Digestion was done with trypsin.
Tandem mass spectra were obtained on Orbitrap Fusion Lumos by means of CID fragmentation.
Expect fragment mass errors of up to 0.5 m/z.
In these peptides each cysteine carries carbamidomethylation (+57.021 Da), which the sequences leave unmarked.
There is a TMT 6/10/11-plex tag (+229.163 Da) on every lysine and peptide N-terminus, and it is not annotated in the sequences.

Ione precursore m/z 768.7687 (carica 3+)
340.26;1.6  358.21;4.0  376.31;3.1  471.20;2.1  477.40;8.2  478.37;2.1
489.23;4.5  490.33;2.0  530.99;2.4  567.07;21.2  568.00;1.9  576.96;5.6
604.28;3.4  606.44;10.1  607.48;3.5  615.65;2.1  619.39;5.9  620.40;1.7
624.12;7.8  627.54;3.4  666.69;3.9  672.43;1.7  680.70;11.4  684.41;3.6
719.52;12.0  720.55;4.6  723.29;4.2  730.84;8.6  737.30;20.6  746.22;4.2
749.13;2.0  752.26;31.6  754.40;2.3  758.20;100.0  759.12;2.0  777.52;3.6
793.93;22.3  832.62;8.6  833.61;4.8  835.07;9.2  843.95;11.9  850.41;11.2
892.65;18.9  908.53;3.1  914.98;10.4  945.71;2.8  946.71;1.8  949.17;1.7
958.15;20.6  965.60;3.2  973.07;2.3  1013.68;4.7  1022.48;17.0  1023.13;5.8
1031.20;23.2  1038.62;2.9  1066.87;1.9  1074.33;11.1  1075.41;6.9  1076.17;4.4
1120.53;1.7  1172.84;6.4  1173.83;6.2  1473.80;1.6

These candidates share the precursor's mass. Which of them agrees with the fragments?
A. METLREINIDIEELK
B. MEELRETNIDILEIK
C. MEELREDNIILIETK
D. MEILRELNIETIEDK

The answer is MEELREDNIILIETK, option C. Matching the b and y ions to the spectrum gives 6 for A, 7 for B, 16 for C and 4 for D.

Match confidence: 99%
What each peak is: 376.31: y1, 477.40: y2, 478.37: y2+i, 490.33: b2, 567.07: b7(2+), 606.44: y3, 607.48: y3+i, 619.39: b3, 620.40: b3+i, 624.12: b8(2+), 680.70: b9(2+), 719.52: y4, 720.55: y4+i, 737.30: b10(2+), 832.62: y5, 833.61: y5+i, 843.95: y12(2+), 850.41: b12(2+), 914.98: b13(2+), 945.71: y6, 946.71: y6+i, 1172.84: y8